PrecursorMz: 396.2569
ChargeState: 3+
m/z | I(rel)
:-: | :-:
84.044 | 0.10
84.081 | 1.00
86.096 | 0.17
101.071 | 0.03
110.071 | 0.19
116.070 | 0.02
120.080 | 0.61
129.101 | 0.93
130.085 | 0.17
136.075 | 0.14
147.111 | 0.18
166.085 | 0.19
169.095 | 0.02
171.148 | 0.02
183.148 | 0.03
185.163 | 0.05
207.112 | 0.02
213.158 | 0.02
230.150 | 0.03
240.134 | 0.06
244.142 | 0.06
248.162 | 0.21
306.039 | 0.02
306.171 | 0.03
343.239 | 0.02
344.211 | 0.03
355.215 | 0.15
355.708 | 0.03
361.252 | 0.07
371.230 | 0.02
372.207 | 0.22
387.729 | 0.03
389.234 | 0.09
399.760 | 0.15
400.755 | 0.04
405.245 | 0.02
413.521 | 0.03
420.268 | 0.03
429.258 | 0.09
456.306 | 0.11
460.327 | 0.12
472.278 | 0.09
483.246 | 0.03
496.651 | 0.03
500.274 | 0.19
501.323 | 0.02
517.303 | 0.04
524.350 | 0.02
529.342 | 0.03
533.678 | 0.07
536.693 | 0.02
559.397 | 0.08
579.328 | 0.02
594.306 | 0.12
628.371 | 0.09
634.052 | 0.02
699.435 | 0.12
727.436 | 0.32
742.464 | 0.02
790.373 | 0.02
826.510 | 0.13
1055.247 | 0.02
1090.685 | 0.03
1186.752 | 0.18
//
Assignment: RSQQKVVITK (secure)
Mods: none | Formula: C51H95N17O15 | Theoretical neutral mass: 1185.7194 Da | Error: +24.8 ppm | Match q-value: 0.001 | Order not shown by the fragments: R1-S2
Peak labels:
- imm. K-NH3, 84.081
- b6, 727.436
- b3, 372.207
- y2, 248.162
- b4, 500.274
- precursor, 1186.752
- y1, 147.111
- y1-NH3, 130.085
- imm. L/I, 86.096
- y7-NH3^2, 399.760
- b6-H2O^2, 355.215
- b7, 826.510
- a6, 699.435
- y4, 460.327
- imm. Q-NH3, 84.044
- b5, 628.371
- a4, 472.278
- y5, 559.397
- y3, 361.252
- b2, 244.142
- y2-H2O, 230.150
- a3, 344.211
- b6-NH3^2, 355.708
- b4-NH3, 483.246
- imm. Q, 101.071
- b5-NH3^2, 306.171
- y3-H2O, 343.239
- b7-NH3^2, 405.245
- y2-NH3^2, 116.070

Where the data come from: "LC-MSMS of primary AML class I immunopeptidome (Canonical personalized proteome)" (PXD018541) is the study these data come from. Organism: Homo sapiens. Conditions of this sample: material: leukemic blasts; clinical group: acute myeloid leukemia; extract: MHC class I peptides. There was no protease digestion in this experiment. Tandem mass spectra were obtained on Q Exactive HF.